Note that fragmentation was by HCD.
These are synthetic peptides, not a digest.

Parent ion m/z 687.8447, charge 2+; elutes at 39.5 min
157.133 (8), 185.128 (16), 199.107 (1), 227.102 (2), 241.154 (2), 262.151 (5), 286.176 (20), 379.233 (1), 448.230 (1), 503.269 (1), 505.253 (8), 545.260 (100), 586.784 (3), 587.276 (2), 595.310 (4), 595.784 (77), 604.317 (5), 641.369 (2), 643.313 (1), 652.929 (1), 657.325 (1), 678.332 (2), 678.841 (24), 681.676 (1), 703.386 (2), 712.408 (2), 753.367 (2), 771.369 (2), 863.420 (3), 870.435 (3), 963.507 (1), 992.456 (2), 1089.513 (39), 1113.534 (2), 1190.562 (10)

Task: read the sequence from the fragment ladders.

The precursor ion at m/z 687.8447 carries charge 2+, so its neutral mass is 1373.675 Da.

y ladder, starting at 19.018 for water plus a proton, read from the C-terminus:
y2 262.151: +243.133 = a gap that fits D + K, or R + S (order open)
y3 448.230: +186.079 = W
y4 505.253: +57.023 = G
y5 604.317: +99.064 = V
y6 703.386: +99.069 = V
y7 863.420: +160.034 = C(+57.02)
y8 992.456: +129.036 = E
y9 1089.513: +97.057 = P
y10 1190.562: +101.049 = T
Subtracting the last y ion from MH+: 184.12 = a gap that fits A + L/I (order open)

Reading the b ions from the N-terminus, with a proton (1.007) as the start:
b2 185.128: +184.121 = a gap that fits A + L/I (order open)
b3 286.176: +101.048 = T
b 771.369: +485.193 = a stretch of undetermined residues
b 870.435: +99.066 = V
b 1113.534: +243.099 = a gap that fits D + Q, or E + N, or G + W (order open)
Mass difference, last b ion to MH+ minus H2O: 243.14 = a gap that fits D + K, or R + S (order open)

The steps fix <184.121>TPEC(cam)VVGW<243.133>, where a mass stands for residues that they leave open.

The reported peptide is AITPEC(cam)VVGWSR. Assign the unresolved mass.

- AI: calculated 184.121, observed 184.121
- SR: calculated 243.133, observed 243.133
Total: 1373.676 Da calculated, 1373.675 Da from the precursor.

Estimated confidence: confident
What each peak is: y9++ 545.260, y10++ 595.784, y9 1089.513, p-H2O++ 678.841, b3 286.176, b2 185.128, y10 1190.562, a2 157.133, y4 505.253, y5 604.317, y2 262.151, y7 863.420, b8 870.435, y10-H2O++ 586.784, b10 1113.534, internal PE 227.102, y6 703.386, y8 992.456, y10-NH3++ 587.276, b7 771.369, internal TP 199.107, y3 448.230